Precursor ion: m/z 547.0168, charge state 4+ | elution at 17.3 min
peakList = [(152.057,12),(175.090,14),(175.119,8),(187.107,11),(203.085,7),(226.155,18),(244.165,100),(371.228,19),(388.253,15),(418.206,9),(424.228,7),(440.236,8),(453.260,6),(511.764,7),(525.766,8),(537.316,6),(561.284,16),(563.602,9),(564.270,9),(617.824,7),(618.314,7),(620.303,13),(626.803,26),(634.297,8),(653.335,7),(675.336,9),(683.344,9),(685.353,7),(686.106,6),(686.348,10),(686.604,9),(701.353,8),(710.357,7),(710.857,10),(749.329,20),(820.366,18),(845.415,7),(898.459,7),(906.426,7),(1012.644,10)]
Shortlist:
  MAGPVHFRNNQLADSSTDPK [high, 90%]
Formula: C92H145N29O31S | Error: -0.0 ppm | Intensity explained: 49% | Bond coverage: 6 of 19 | Protein match: Microsomal dipeptidase (CCNA_02832, A0A0H3CAT8) | Protein positions: 186-205 | Precursor neutral mass: 2184.038 Da
Peak identities: 244.165 (y2), 634.297 (y6), 749.329 (y7), 820.366 (y8), 203.085 (b2), 626.803 (b11^2), 418.206 (b11^3), 683.344 (b12^2), 226.155 (y2-18), 710.357 (b13-17^2), 175.090 (a2), 710.857 (b13-17^2 isotope)

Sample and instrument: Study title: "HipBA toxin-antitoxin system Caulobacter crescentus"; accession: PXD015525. The specimen is from Caulobacter vibrioides NA1000. For digestion, trypsin was used. The spectra come from Q Exactive, and fragmentation was by HCD.